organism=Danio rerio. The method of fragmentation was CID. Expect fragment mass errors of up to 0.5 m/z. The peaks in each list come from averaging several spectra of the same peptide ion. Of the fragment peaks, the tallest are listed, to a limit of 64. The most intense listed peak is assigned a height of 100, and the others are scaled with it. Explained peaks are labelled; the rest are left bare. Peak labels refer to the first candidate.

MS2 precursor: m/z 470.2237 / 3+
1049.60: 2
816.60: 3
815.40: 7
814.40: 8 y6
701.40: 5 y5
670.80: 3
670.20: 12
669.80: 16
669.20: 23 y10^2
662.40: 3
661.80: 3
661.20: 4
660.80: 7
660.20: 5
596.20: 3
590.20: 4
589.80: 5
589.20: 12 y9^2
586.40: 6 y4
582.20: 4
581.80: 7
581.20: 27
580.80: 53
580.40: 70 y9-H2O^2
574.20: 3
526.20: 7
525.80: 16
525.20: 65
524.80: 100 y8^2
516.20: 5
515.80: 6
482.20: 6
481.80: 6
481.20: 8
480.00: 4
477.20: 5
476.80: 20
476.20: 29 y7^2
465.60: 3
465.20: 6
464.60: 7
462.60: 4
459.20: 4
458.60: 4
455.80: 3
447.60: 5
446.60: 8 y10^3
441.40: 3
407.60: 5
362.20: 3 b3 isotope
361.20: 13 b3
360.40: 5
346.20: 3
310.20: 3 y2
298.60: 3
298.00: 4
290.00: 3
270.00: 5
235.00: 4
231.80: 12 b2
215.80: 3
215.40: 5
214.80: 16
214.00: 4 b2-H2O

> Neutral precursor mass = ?
Taking the proton mass 1.00728 off the m/z and then multiplying by 3 gives 1407.649 Da.

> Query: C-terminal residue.
K = lysine.

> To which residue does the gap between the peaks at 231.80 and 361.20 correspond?
Gap: 129.40 | Match: glutamate (E) | Residue mass: 129.04

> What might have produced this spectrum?
AC(cam)EPHLDYIYK
Estimated confidence: secure
Competing matches: none

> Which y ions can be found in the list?
y2, y4, y5, y6, y7, y8, y9 and y10.